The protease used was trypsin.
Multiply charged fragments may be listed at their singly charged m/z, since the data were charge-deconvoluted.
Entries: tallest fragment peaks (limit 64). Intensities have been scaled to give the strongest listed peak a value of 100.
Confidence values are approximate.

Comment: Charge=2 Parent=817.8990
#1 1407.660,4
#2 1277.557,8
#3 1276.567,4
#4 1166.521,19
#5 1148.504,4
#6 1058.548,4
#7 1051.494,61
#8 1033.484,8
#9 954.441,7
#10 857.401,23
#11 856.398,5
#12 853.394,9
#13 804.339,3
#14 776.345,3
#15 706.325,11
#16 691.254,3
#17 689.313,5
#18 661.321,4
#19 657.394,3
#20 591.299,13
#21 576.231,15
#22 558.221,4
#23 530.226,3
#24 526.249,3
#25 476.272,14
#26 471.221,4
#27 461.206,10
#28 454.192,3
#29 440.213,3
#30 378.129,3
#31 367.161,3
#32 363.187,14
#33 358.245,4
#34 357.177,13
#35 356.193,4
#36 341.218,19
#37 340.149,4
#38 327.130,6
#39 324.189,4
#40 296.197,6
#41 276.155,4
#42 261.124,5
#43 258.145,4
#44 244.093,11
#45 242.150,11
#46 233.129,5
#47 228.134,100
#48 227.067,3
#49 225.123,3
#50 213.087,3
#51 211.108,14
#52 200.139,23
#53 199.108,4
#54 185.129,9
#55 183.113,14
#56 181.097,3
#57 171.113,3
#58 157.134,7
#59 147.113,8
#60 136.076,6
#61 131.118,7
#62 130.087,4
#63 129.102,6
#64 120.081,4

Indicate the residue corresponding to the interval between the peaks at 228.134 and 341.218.
Taking the difference yields 113.084, in agreement with leucine or isoleucine (L/I), residue mass 113.084.

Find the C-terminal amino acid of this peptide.
Lysine, written K.

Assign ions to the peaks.
228.134  b2
1051.494  y9
200.139  a2
341.218  b3
1166.521  y10
576.231  internal-PTFDD
211.108  b2-NH3
363.187  y3
476.272  y4
357.177  internal-LQD
591.299  y5
706.325  y6
242.150  internal-LQ
244.093  internal-QD
461.206  internal-DPTF
853.394  y7
1277.557  y11-NH3
147.113  y1
1033.484  y9-H2O
954.441  y8
129.102  y1-H2O
689.313  internal-PTFDDL
356.193  internal-NLQ
120.081  immonium F
199.108  internal-PT
130.087  y1-NH3
324.189  b3-NH3
1276.567  y11-H2O
258.145  y2-H2O
276.155  y2
1407.660  y12
1148.504  y10-H2O
471.221  internal-NLQD
526.249  y9^2
171.113  internal-PT-CO
378.129  internal-FDD
213.087  internal-DP
181.097  internal-PT-H2O

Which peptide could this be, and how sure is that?
INLQDPTFDDLSEK (99%)

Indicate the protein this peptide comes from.
Prohibitin (LOC126910725, H6T598, Spodoptera frugiperda), residues 281 to 294 (other genes whose proteins hold it: 2).